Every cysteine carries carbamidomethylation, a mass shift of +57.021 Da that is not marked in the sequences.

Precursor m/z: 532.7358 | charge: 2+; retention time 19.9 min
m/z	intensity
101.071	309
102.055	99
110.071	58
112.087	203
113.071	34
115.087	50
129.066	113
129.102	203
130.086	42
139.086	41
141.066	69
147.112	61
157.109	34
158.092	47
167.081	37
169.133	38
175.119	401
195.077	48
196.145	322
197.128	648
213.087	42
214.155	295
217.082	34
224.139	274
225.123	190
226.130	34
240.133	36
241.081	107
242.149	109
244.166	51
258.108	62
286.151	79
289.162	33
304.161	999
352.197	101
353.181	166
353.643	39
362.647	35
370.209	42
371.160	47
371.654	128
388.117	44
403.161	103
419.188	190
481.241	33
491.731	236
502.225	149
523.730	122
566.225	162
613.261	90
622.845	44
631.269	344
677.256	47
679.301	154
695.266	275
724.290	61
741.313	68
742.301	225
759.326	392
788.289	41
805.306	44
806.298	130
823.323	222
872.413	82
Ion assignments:
- y1 +R, 175.119
- y2 +E, 304.161
- y3 +D, 419.188
- y4 +M(+15.99), 566.225
- y5 +E, 695.266
- y6 +Q, 823.323
- b2 +QL, 242.149
- b3 +Q, 370.209
- y1-H2O, 157.109
- y1-NH3, 158.092
- y2-H2O, 286.151
- y4-CH4SO, 502.225
- y5-CH4SO, 631.269
- y5-H2O, 677.256
- y6-CH4SO, 759.326
- y6-NH3, 806.298
- y6-H2O++, 403.161
- y7-CH4SO, 872.413
- b2-H2O, 224.139
- b2-NH3, 225.123
- b3-H2O, 352.197
- b3-NH3, 353.181
- b4-H2O, 481.241
- a1, 101.071
- a2, 214.155
- prec-H2O++, 523.730
- QE internal, 258.108
- immonium E, 102.055
- immonium R-NH3, 112.087
Leading candidate: QLQEM(+15.99)DER (confidence 0.99)
Modifications: oxidation on M5
Calculated mass: 1063.4604 Da
Explained intensity: 63%
Bonds covered: 6 of 7
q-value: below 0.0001
Residues the ladder does not order: Q1-L2

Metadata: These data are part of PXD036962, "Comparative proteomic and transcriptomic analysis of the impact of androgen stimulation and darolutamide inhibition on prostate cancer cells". Taxonomy: Homo sapiens. VCaP cells lysed in 5% SDS, trypsin digestion (S-trap), high-pH reverse phase fractionation into 6 fractions, 2 h nanoLC-MS/MS on Q Exactive Plus, label-free quantification with MaxQuant. Conditions of this sample: strain: VCaP; material: prostate cancer cell line. Proteins were proteolysed with trypsin. How were the spectra acquired? On Q Exactive Plus, using HCD.